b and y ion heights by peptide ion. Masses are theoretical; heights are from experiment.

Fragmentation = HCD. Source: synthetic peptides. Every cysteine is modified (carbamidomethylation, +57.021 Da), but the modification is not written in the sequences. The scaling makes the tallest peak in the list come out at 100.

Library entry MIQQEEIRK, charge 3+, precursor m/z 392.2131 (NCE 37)
147.113:78.0 = y1
245.132:15.6 = b2
303.214:48.9 = y2
373.190:12.9 = b3
416.298:100.0 = y3
545.341:89.6 = y4
674.383:98.7 = y5
802.442:71.1 = y6

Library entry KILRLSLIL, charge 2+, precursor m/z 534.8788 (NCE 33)
132.102:20.7 = y1
242.186:3.1 = b2
245.186:25.7 = y2
356.247:6.8 = b6++
412.789:34.0 = b7++
469.331:22.3 = b8++
511.371:5.5 = b4
624.456:3.6 = b5
711.488:10.8 = b6
714.487:6.5 = y6
824.572:100.0 = b7
827.571:46.5 = y7
937.656:26.8 = b8
940.655:30.0 = y8

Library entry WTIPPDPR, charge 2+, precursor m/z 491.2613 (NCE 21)
175.119:2.2 = y1
272.172:67.7 = y2
288.134:21.9 = b2
291.156:26.4 = y5++
347.698:7.6 = y6++
401.218:6.0 = b3
484.251:4.4 = y4
581.304:100.0 = y5
694.388:27.3 = y6
710.351:11.0 = b6
795.436:6.5 = y7

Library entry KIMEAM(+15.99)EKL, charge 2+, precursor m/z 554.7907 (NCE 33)
132.102:4.5 = y1
242.186:15.0 = b2
260.197:20.1 = y2
360.675:1.5 = b6++
373.227:8.3 = b3
389.239:8.7 = y3
434.201:0.9 = y7++
489.243:1.8 = b8++
490.743:0.8 = y8++
502.269:5.6 = b4
536.275:10.7 = y4
573.307:9.0 = b5
607.312:24.8 = y5
720.342:9.1 = b6
736.355:19.6 = y6
849.384:25.5 = b7
867.395:100.0 = y7
977.479:2.7 = b8
980.479:34.8 = y8

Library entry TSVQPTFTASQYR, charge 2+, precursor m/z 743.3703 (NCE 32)
175.119:3.6 = y1
189.087:15.3 = b2
288.155:8.1 = b3
338.182:2.5 = y2
416.214:5.6 = b4
436.717:0.4 = y7++
466.241:1.6 = y3
487.241:0.2 = y8++
513.267:0.4 = b5
535.767:8.1 = y9++
553.273:6.9 = y4
599.796:0.3 = y10++
614.314:0.2 = b6
624.310:9.3 = y5
725.358:14.5 = y6
761.383:0.2 = b7
862.430:0.1 = b8
872.426:9.2 = y7
973.474:8.8 = y8
1070.526:100.0 = y9
1198.585:7.3 = y10
1297.654:1.1 = y11
1384.686:0.2 = y12

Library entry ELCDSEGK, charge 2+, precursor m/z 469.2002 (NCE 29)
147.113:47.9 = y1
204.134:33.9 = y2
333.177:8.6 = y3
348.137:38.3 = y6++
420.209:31.2 = y4
535.236:66.8 = y5
695.266:100.0 = y6

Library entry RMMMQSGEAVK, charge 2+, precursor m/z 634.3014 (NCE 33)
147.113:86.8 = y1
246.181:27.7 = y2
550.230:17.9 = b4
678.288:19.2 = b5
765.320:18.1 = b6
822.342:15.4 = b7
951.385:95.8 = b8
1022.422:100.0 = b9
1121.490:49.9 = b10

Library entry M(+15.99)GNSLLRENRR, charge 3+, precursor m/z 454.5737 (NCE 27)
175.119:36.4 = y1
205.064:14.0 = b2
223.135:61.2 = y3++
319.107:6.3 = b3
331.220:2.4 = y2
422.249:13.9 = y6++
478.791:11.2 = y7++
522.307:47.2 = y8++
579.329:53.9 = y9++
594.301:13.0 = b10++
607.839:100.0 = y10++
917.451:11.3 = b8

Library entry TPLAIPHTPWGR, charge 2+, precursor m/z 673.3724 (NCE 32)
175.119:3.3 = y1
199.108:5.3 = b2
232.140:1.0 = y2
312.192:12.7 = b3
377.193:2.5 = y6++
383.229:40.5 = b4
425.720:5.9 = y7++
482.262:1.2 = y8++
496.313:8.6 = b5
515.273:8.1 = y4
517.780:1.1 = y9++
574.322:0.5 = y10++
616.320:5.1 = y5
622.849:3.5 = y11++
730.425:0.5 = b7
753.379:3.8 = y6
850.432:100.0 = y7
963.516:10.8 = y8
1034.553:11.5 = y9
1147.637:4.7 = y10

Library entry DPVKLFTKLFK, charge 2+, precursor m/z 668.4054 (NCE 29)
147.113:12.7 = y1
213.087:7.8 = b2
294.181:13.0 = y2
312.155:11.0 = b3
407.265:4.8 = y3
440.250:4.5 = b4
512.831:11.5 = y8++
521.818:2.2 = b9++
535.360:0.9 = y4
553.334:6.9 = b5
562.366:5.4 = y9++
595.353:5.2 = b10++
610.892:100.0 = y10++
700.403:3.0 = b6
783.476:15.5 = y6
801.451:1.8 = b7
896.560:20.8 = y7
929.545:1.6 = b8
1024.655:16.2 = y8
1042.630:4.0 = b9
1123.724:2.4 = y9
1189.698:3.3 = b10

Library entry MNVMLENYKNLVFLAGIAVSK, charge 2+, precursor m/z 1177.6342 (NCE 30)
147.113:5.6 = y1
234.145:47.9 = y2
246.091:46.9 = b2
333.213:34.5 = y3
345.159:100.0 = b3
404.250:81.5 = y4
476.200:13.6 = b4
574.356:59.7 = y6
589.284:8.3 = b5
645.393:44.9 = y7
675.831:11.1 = b11++
718.326:13.2 = b6
725.365:13.6 = b12++
758.477:11.3 = y8
798.899:13.9 = b13++
905.545:49.9 = y9
919.471:30.8 = b16++
940.038:9.5 = y17++
995.432:13.8 = b8
1004.614:23.9 = y10
1005.558:25.9 = y18++
1055.092:13.2 = y19++
1231.741:43.6 = y12
1350.654:12.3 = b11
1359.836:37.6 = y13
1449.723:30.5 = b12
1636.942:11.7 = y15
1765.985:8.5 = y16

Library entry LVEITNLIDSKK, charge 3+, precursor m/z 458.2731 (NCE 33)
147.113:49.2 = y1
213.160:53.6 = b2
275.208:11.2 = y2
342.202:30.8 = b3
362.240:47.9 = y3
459.766:36.5 = y8++
477.267:99.2 = y4
516.308:11.2 = y9++
580.830:20.9 = y10++
590.351:85.2 = y5
630.364:16.3 = y11++
670.377:14.1 = b6
703.435:42.4 = y6
817.478:45.5 = y7
918.525:100.0 = y8
1031.609:13.5 = y9